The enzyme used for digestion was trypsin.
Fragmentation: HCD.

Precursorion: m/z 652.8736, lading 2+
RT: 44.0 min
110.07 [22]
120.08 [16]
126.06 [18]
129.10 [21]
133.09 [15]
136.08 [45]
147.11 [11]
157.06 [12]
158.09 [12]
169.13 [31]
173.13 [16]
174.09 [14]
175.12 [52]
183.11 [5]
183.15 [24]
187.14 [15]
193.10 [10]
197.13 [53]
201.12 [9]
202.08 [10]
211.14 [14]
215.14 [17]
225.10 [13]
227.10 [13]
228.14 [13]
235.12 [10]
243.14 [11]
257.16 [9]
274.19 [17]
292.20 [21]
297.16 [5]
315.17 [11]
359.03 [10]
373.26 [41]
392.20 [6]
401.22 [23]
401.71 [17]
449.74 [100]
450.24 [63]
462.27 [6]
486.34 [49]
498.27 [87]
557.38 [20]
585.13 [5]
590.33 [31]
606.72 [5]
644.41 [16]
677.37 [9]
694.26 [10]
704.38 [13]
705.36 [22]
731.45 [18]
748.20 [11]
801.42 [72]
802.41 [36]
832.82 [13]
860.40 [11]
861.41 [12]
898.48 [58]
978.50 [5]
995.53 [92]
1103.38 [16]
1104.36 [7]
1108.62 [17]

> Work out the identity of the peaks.
158.09 is y1-NH3, 169.13 is a2, 173.13 is SL-CO internal, 175.12 is y1, 183.11 is SL-H2O internal, 183.15 is PL-CO internal, 197.13 is b2, 201.12 is SL internal, 211.14 is PL internal, 292.20 is b3-H2O, 401.22 is y8++, 449.74 is y9++, 462.27 is y4, 498.27 is y10++, 590.33 is y6, 704.38 is y7, 801.42 is y8, 898.48 is y9, 978.50 is y10-NH3, 995.53 is y10, 1108.62 is y11

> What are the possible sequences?
VPLPPPNGASSLR
Reliability: very strong, 99%

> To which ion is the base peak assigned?
m/z 449.74 is labelled y9++, which refers to the last 9 residues (PPNGASSLR), charge 2+.

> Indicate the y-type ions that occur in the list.
y1, y4, y6, y7, y8, y9, y10 and y11.